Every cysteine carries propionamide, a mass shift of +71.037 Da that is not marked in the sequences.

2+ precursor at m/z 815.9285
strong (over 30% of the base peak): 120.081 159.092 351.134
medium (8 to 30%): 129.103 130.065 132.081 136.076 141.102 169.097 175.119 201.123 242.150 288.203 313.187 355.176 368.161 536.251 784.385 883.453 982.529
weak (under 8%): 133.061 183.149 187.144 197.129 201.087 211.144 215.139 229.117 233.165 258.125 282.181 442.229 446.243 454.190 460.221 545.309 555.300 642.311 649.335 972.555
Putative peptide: LQAVEGGEVVLPAWY
Reliability: secure, 99%
Other possibilities: none in contention
Theoretical neutral mass: 1629.8403 Da; Share of listed intensity explained: 61%; Backbone bonds with an ion: 7 of 14; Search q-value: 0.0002; Taxon: Homo sapiens; Precursor neutral mass: 1629.842 Da; Residues whose order the peaks leave open: L1-Q2, V4-E8, P12-A13, W14-Y15
Peak annotations:
| m/z | ion |
|---|---|
| 136.076 | Y immonium |
| 141.102 | internal PA-CO |
| 159.092 | W immonium |
| 169.097 | internal PA |
| 183.149 | internal LP-CO |
| 201.123 | internal VE-CO |
| 211.144 | internal LP |
| 229.117 | internal VE |
| 242.150 | b2 |
| 258.125 | internal AW |
| 282.181 | internal LPA |
| 313.187 | b3 |
| 355.176 | internal PAW |
| 368.161 | y2 |
| 536.251 | y4 |
| 649.335 | y5 |
| 784.385 | b8 |
| 883.453 | b9 |
| 982.529 | b10 |

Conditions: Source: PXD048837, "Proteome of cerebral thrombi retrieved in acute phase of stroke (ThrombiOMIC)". Species: Homo sapiens. The sample: material: cerebral thrombus; clinical group: acute ischemic stroke with large vessel occlusion; treatment: mechanical thrombectomy; extract: gel portion 130-40 kDa, in-gel tryptic digest. Proteolysis was carried out with trypsin. The mass spectrometer used was Q Exactive, with HCD as the fragmentation method.